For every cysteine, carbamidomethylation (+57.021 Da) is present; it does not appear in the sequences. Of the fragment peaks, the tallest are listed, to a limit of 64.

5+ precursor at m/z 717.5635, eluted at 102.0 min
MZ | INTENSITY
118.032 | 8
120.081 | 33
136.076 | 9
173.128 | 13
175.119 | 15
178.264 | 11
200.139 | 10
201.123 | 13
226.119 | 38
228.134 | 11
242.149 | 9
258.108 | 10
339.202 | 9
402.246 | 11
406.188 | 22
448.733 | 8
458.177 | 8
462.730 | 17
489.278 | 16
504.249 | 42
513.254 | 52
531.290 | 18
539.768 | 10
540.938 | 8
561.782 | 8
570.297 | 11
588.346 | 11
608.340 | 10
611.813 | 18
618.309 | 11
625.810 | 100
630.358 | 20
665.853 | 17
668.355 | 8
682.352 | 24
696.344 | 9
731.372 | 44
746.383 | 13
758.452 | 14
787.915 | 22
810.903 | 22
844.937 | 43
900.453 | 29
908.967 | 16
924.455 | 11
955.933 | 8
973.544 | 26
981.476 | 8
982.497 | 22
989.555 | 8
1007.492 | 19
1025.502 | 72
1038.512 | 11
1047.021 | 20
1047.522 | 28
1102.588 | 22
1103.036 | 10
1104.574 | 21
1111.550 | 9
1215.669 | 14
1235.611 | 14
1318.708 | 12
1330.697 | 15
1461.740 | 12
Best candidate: RTVSHDDLTPQIQEFQNLMDLESQKVENIR (confidence 99%)
PTMs: none
Molecular formula: C152H247N45O53S
Calculated mass: 3582.7737 Da
Error: +2.1 ppm
Matched intensity: 82%
Cleavages seen: 23 of 29
Source protein: Shugoshin (SGO1, Q08490)
Protein positions: 15-44
Measured neutral mass: 3582.781 Da
Labelled peaks:
y1	175.119
y3	402.246
y4	531.290
y5	630.358
y6	758.452
y8	973.544
y9	1102.588
y10	1215.669
y10++	608.340
y11	1330.697
y11++	665.853
y12	1461.740
y12++	731.372
y13++	787.915
y14++	844.937
y15++	908.967
y16++	982.497
y17++	1047.021
y26+++	1047.522
b6	696.344
b7++	406.188
b8	924.455
b8++	462.730
b9	1025.502
b9++	513.254
b10++	561.782
b11++	625.810
b12++	682.352
b13++	746.383
b14++	810.903
b14+++	540.938
y15-NH3++	900.453
y17-NH3++	1038.512
b9-H2O	1007.492
b9-H2O++	504.249
internal-TV-CO	173.128
internal-NL-CO	200.139
internal-TV	201.123
internal-PQ	226.119
internal-NL	228.134
internal-QI	242.149
internal-QE	258.108
internal-PQI	339.202
imm. F	120.081

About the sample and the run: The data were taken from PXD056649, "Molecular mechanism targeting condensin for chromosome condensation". The sample was sourced from Saccharomyces cerevisiae. Purified proteins crosslinked with BS3 (or EDC/NHS), resolved by SDS-PAGE, bands reduced, alkylated, digested with GluC plus trypsin or trypsin only; EASY-Spray 50 cm C18 nanoLC, Orbitrap Fusion Lumos, high/high MS and MS2 in Orbitrap. Conditions of this sample: material: recombinant full-length Sgo1 with condensin holo-complex; treatment: BS3 crosslinking; extract: gel band, GluC then trypsin digest. Proteins were cut into peptides with trypsin. Spectra from Orbitrap Fusion Lumos.